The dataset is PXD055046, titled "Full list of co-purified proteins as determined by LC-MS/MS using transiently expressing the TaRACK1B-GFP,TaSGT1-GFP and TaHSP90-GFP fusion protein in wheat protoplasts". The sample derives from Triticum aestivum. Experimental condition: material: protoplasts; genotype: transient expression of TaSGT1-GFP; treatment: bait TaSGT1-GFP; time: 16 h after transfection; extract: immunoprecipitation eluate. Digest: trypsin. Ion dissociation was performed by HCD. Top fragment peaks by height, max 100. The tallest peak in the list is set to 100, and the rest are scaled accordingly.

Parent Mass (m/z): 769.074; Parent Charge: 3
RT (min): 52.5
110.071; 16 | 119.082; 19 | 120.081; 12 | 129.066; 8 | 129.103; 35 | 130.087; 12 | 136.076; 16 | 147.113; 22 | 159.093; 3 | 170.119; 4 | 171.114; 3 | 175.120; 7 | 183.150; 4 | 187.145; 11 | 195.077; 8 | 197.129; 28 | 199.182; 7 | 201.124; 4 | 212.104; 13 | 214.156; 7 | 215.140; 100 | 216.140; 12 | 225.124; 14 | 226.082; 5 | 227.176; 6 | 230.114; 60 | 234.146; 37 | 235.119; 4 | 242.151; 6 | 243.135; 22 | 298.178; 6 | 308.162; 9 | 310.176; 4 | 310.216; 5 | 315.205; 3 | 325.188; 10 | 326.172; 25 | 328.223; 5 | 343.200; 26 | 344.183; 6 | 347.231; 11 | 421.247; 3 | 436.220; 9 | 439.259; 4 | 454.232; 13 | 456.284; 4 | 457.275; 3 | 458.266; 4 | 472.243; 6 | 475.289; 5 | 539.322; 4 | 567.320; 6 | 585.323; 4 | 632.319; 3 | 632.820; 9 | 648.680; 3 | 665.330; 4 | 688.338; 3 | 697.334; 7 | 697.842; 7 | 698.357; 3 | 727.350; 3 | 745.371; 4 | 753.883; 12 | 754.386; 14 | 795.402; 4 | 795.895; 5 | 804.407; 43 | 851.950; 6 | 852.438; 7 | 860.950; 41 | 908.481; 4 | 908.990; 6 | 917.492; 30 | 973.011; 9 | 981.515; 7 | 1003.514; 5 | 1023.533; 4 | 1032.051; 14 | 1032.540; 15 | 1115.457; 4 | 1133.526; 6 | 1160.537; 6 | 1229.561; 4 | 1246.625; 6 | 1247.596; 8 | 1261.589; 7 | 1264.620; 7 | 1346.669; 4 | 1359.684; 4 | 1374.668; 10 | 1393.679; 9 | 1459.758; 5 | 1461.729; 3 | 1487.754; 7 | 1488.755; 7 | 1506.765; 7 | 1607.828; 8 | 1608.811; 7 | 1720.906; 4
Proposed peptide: EITQLLTLENFRENEQLSK
Estimated confidence: 99%
Competing matches: none in contention
Modified residues: none; Formula: C100H165N27O35; Monoisotopic mass: 2304.1961 Da; Share of listed intensity explained: 72%; Bond coverage: 13 of 18; Measured neutral mass: 2304.200 Da; Residues whose order the peaks leave open: E1-I2, N10-F11, R12-E15
Ions assigned:
  215.140 a2
  230.114 int(TQ)
  804.407 y13²⁺
  860.950 y14²⁺
  234.146 y2
  129.103 y1-H2O
  917.492 y15²⁺
  343.200 int(ITQ)
  326.172 b3-H2O
  243.135 b2
  147.113 y1
  754.386 y12²⁺ M+1
  1032.051 y17²⁺
  225.124 b2-H2O
  454.232 b4-H2O
  212.104 int(TQ-H2O)
  120.081 F immonium
  130.087 y1-NH3
  753.883 y12²⁺
  347.231 y3
  325.188 int(ITQ-H2O)
  973.011 y16-NH3²⁺
  1393.679 y11
  632.820 y10²⁺
  1247.596 y10-NH3
  852.438 y14-NH3²⁺
  1264.620 y10
  697.842 y11²⁺ M+1
  697.334 y11²⁺
  981.515 y16²⁺
  1488.755 y12-H2O
  1506.765 y12
  199.182 int(LL-CO)
  214.156 int(QL-CO)
  567.320 b5-H2O
  1246.625 y10-H2O
  227.176 int(LL)
  472.243 b4
  242.151 int(QL)
  851.950 y14-H2O²⁺
  344.183 b3
  908.990 y15-NH3²⁺
  1003.514 y8
  795.895 y13-NH3²⁺
  475.289 y4
  310.216 int(LLT-H2O)
  328.223 int(LLT)
  458.266 y4-NH3
  456.284 int(ITQL)
  585.323 b5
  1023.533 y17-NH3²⁺
  1720.906 y14
  908.481 y15-H2O²⁺
  745.371 y12-NH3²⁺
  795.402 y13-H2O²⁺
  201.124 int(LS)
  457.275 y4-H2O
  688.338 y11-H2O²⁺